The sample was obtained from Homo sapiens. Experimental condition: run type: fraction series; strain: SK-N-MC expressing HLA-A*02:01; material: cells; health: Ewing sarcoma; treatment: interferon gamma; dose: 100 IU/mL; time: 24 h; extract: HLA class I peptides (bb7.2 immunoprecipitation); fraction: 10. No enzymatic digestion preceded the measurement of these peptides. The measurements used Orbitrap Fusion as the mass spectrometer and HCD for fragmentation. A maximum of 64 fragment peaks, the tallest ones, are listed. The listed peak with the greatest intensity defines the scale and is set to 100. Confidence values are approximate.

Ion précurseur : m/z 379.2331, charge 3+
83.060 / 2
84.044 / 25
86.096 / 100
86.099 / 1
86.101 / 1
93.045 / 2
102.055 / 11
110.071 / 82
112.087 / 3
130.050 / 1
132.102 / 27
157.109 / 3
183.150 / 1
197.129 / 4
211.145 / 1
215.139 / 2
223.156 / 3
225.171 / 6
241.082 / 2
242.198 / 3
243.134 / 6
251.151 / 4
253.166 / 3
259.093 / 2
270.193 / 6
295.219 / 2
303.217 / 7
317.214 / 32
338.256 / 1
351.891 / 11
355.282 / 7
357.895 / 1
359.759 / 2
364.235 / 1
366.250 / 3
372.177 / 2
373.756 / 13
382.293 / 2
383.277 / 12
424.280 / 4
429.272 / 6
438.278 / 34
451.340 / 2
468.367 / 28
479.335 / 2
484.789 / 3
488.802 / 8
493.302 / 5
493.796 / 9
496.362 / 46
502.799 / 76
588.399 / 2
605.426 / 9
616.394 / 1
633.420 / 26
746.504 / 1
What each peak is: imm. E-H2O 84.04, imm. L/I 86.10, imm. E 102.06, imm. H 110.07, imm. R-NH3 112.09, y1 132.10, internal LH-CO 223.16, internal EE-H2O 241.08, a2 242.20, y2-H2O 243.13, internal LH 251.15, b2-NH3 253.17, internal EE 259.09, b2 270.19, b5++ 317.21, a3 355.28, internal LLH 364.24, b3-NH3 366.25, y3-H2O 372.18, b6++ 373.76, b3 383.28, b7-H2O++ 429.27, b7++ 438.28, a4 468.37, b4-NH3 479.34, b8-H2O++ 493.80, b4 496.36, b8++ 502.80, a5 605.43, b5-NH3 616.39, b5 633.42, b6 746.50
Best candidate: RLLLHLEEL [85%] or LRLLHIEEL [10%]
Modifications: none; Molecular formula: C52H90N14O14; Calculated monoisotopic mass: 1134.6761 Da; Mass error: +1.2 ppm; Matched intensity: 89%; Bonds covered: 7 of 8; Source protein: Helicase MOV-10 (MOV10, Q9HCE1); Protein positions: 341-349; Taxon: Homo sapiens; Neutral mass: 1134.677 Da; Residues whose order the peaks leave open: R1-L2